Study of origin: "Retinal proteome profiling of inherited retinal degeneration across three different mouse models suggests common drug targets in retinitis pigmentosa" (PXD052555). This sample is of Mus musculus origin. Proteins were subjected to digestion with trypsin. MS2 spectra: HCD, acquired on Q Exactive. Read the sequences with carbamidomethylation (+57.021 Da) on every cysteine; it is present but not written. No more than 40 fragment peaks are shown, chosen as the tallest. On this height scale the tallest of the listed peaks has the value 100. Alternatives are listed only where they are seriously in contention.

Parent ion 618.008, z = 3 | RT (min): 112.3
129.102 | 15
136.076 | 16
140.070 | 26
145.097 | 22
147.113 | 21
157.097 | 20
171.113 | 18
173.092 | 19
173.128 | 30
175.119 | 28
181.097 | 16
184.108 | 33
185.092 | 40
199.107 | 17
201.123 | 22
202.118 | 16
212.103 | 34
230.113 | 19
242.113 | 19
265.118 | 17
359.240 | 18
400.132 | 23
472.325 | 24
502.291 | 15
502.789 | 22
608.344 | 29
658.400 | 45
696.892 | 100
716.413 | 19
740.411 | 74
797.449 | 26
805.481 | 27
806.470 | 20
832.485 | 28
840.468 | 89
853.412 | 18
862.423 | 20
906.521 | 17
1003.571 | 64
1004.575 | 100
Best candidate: ATSLSPFYLRPPSFLR
Estimated confidence: 90%
Modified residues: none; Explained intensity: 31%; Bond coverage: 5 of 15; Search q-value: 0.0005; Protein match: Alpha-crystallin B chain (Cryab, P23927); Organism: Mus musculus; Observed mass: 1851.002 Da; Cleavage: one end was not made by the enzyme
Peak assignments:
136.076  Imm-Y
145.097  a2
173.092  b2
175.119  y1
242.113  b3-H2O
696.892  y11++
716.413  y6
740.411  y12++
840.468  y14++